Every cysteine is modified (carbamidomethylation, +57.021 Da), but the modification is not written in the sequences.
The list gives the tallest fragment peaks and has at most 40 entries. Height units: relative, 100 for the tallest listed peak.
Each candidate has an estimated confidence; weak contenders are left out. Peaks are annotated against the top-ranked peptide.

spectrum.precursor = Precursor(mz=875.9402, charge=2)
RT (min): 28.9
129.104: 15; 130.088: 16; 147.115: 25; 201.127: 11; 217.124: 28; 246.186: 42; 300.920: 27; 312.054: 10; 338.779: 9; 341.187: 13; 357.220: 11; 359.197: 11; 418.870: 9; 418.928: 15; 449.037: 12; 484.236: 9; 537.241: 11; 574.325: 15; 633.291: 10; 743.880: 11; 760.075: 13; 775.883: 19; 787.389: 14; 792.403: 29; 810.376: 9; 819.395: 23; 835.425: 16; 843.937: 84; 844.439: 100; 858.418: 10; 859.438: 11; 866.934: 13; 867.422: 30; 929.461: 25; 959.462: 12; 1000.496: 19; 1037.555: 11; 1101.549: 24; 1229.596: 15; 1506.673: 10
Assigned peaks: [(147.115, "y1"), (246.186, "y2"), (574.325, "y5"), (792.403, "y7"), (929.461, "y8"), (1000.496, "y9"), (1101.549, "y10"), (1229.596, "y11"), (775.883, "y14²⁺"), (819.395, "y15²⁺"), (201.127, "b2"), (359.197, "b4"), (959.462, "b9"), (129.104, "y1-H2O"), (130.088, "y1-NH3"), (357.220, "y3-H2O"), (1037.555, "y10-CH4SO"), (743.880, "y14-CH4SO²⁺"), (787.389, "y15-CH4SO²⁺"), (810.376, "y15-H2O²⁺"), (341.187, "b4-H2O"), (633.291, "b6-NH3"), (843.937, "precursor-CH4SO²⁺"), (866.934, "precursor-H2O²⁺"), (867.422, "precursor-NH3²⁺"), (844.439, "precursor-CH4SO²⁺ isotope")]
Top hit: ISGTYQTAHAM(ox)AQEVK [confident]
PTMs: oxidation on M11; Theoretical neutral mass: 1749.8356 Da

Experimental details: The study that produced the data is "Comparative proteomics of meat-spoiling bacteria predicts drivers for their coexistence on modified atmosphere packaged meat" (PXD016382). Sample conditions: material: bacterial cells; medium: meat simulation medium; time: exponential growth phase. Cleavage enzyme: trypsin. The peptide ions were fragmented by HCD; the mass spectrometer was Q Exactive HF-X.